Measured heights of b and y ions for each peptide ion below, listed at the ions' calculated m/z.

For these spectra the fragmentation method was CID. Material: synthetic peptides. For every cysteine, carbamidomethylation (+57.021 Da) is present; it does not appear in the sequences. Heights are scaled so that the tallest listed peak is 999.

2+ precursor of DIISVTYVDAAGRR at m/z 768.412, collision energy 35
m/z = 229.118 | i = 20 | id = b2,
m/z = 342.202 | i = 30 | id = b3,
m/z = 429.234 | i = 30 | id = b4,
m/z = 454.241 | i = 30 | id = y8^2+,
m/z = 459.279 | i = 10 | id = y4,
m/z = 504.765 | i = 30 | id = y9^2+,
m/z = 528.303 | i = 20 | id = b5,
m/z = 530.316 | i = 689 | id = y5,
m/z = 554.299 | i = 40 | id = y10^2+,
m/z = 597.815 | i = 90 | id = y11^2+,
m/z = 629.350 | i = 70 | id = b6,
m/z = 645.343 | i = 70 | id = y6,
m/z = 654.357 | i = 120 | id = y12^2+,
m/z = 710.899 | i = 999 | id = y13^2+,
m/z = 744.411 | i = 30 | id = y7,
m/z = 792.414 | i = 20 | id = b7,
m/z = 891.482 | i = 90 | id = b8,
m/z = 907.474 | i = 30 | id = y8,
m/z = 1006.509 | i = 30 | id = b9,
m/z = 1008.522 | i = 50 | id = y9,
m/z = 1107.591 | i = 10 | id = y10,
m/z = 1148.583 | i = 10 | id = b11,
m/z = 1194.623 | i = 20 | id = y11,
m/z = 1361.706 | i = 70 | id = b13

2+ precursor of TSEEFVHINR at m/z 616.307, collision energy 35
m/z = 175.119 | i = 10 | id = y1,
m/z = 189.087 | i = 20 | id = b2,
m/z = 289.162 | i = 180 | id = y2,
m/z = 318.130 | i = 30 | id = b3,
m/z = 393.224 | i = 30 | id = y6^2+,
m/z = 402.246 | i = 320 | id = y3,
m/z = 447.172 | i = 80 | id = b4,
m/z = 457.746 | i = 90 | id = y7^2+,
m/z = 522.267 | i = 300 | id = y8^2+,
m/z = 539.305 | i = 999 | id = y4,
m/z = 565.783 | i = 220 | id = y9^2+,
m/z = 594.241 | i = 190 | id = b5,
m/z = 638.373 | i = 460 | id = y5,
m/z = 693.309 | i = 90 | id = b6,
m/z = 785.442 | i = 450 | id = y6,
m/z = 830.368 | i = 210 | id = b7,
m/z = 914.484 | i = 210 | id = y7,
m/z = 943.452 | i = 170 | id = b8,
m/z = 1043.527 | i = 110 | id = y8,
m/z = 1057.495 | i = 70 | id = b9

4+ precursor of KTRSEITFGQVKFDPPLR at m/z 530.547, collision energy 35
m/z = 175.119 | i = 40 | id = y1,
m/z = 201.447 | i = 10 | id = b5^3+,
m/z = 241.658 | i = 50 | id = y4^2+,
m/z = 288.203 | i = 50 | id = y2,
m/z = 301.666 | i = 10 | id = b5^2+,
m/z = 321.847 | i = 10 | id = b8^3+,
m/z = 340.854 | i = 20 | id = b9^3+,
m/z = 358.208 | i = 40 | id = b6^2+,
m/z = 372.706 | i = 20 | id = y6^2+,
m/z = 383.540 | i = 20 | id = b10^3+,
m/z = 385.256 | i = 50 | id = y3,
m/z = 386.251 | i = 30 | id = b3,
m/z = 408.732 | i = 60 | id = b7^2+,
m/z = 416.563 | i = 20 | id = b11^3+,
m/z = 435.243 | i = 40 | id = y11^3+,
m/z = 436.753 | i = 40 | id = y7^2+,
m/z = 459.261 | i = 40 | id = b12^3+,
m/z = 468.926 | i = 60 | id = y12^3+,
m/z = 473.283 | i = 60 | id = b4,
m/z = 482.309 | i = 999 | id = y4,
m/z = 486.287 | i = 80 | id = y8^2+,
m/z = 506.621 | i = 40 | id = y13^3+,
m/z = 508.284 | i = 110 | id = b13^3+,
m/z = 510.777 | i = 70 | id = b9^2+,
m/z = 546.626 | i = 809 | id = b14^3+,
m/z = 550.317 | i = 30 | id = y9^2+,
m/z = 574.807 | i = 100 | id = b10^2+,
m/z = 578.827 | i = 100 | id = y10^2+,
m/z = 578.977 | i = 80 | id = b15^3+,
m/z = 597.336 | i = 50 | id = y5,
m/z = 602.326 | i = 50 | id = b5,
m/z = 611.328 | i = 20 | id = b16^3+,
m/z = 624.341 | i = 140 | id = b11^2+,
m/z = 630.679 | i = 20 | id = y16^3+,
m/z = 649.023 | i = 20 | id = b17^3+,
m/z = 652.362 | i = 140 | id = y11^2+,
m/z = 664.362 | i = 330 | id = y17^3+,
m/z = 688.388 | i = 110 | id = b12^2+,
m/z = 702.885 | i = 80 | id = y12^2+,
m/z = 715.410 | i = 50 | id = b6,
m/z = 744.404 | i = 70 | id = y6,
m/z = 759.427 | i = 20 | id = y13^2+,
m/z = 761.922 | i = 20 | id = b13^2+,
m/z = 816.457 | i = 20 | id = b7,
m/z = 819.436 | i = 30 | id = b14^2+,
m/z = 823.949 | i = 10 | id = y14^2+,
m/z = 872.499 | i = 20 | id = y7

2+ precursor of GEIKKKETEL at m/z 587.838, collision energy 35
m/z = 187.071 | i = 30 | id = b2,
m/z = 300.155 | i = 30 | id = b3,
m/z = 342.724 | i = 20 | id = b6^2+,
m/z = 362.192 | i = 40 | id = y3,
m/z = 407.245 | i = 20 | id = b7^2+,
m/z = 428.250 | i = 30 | id = b4,
m/z = 438.263 | i = 150 | id = y7^2+,
m/z = 457.769 | i = 100 | id = b8^2+,
m/z = 494.806 | i = 999 | id = y8^2+,
m/z = 522.290 | i = 719 | id = b9^2+,
m/z = 556.345 | i = 60 | id = b5,
m/z = 619.330 | i = 170 | id = y5,
m/z = 684.440 | i = 80 | id = b6,
m/z = 747.425 | i = 420 | id = y6,
m/z = 813.483 | i = 60 | id = b7,
m/z = 875.520 | i = 170 | id = y7,
m/z = 914.531 | i = 80 | id = b8,
m/z = 988.604 | i = 40 | id = y8

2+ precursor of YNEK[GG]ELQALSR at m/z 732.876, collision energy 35
m/z = 262.151 | i = 619 | id = y2,
m/z = 278.114 | i = 140 | id = b2,
m/z = 375.235 | i = 400 | id = y3,
m/z = 389.672 | i = 90 | id = b5^2+,
m/z = 407.156 | i = 150 | id = b3,
m/z = 446.272 | i = 999 | id = y4,
m/z = 510.243 | i = 20 | id = b7^2+,
m/z = 529.801 | i = 140 | id = y8^2+,
m/z = 574.331 | i = 749 | id = y5,
m/z = 594.323 | i = 280 | id = y9^2+,
m/z = 602.304 | i = 30 | id = b9^2+,
m/z = 645.820 | i = 10 | id = b10^2+,
m/z = 649.294 | i = 410 | id = b4,
m/z = 651.344 | i = 380 | id = y10^2+,
m/z = 687.415 | i = 809 | id = y6,
m/z = 778.337 | i = 260 | id = b5,
m/z = 816.457 | i = 939 | id = y7,
m/z = 891.421 | i = 350 | id = b6,
m/z = 1019.479 | i = 360 | id = b7,
m/z = 1058.595 | i = 390 | id = y8,
m/z = 1090.516 | i = 230 | id = b8,
m/z = 1187.638 | i = 260 | id = y9,
m/z = 1203.600 | i = 629 | id = b9,
m/z = 1290.632 | i = 90 | id = b10,
m/z = 1301.681 | i = 10 | id = y10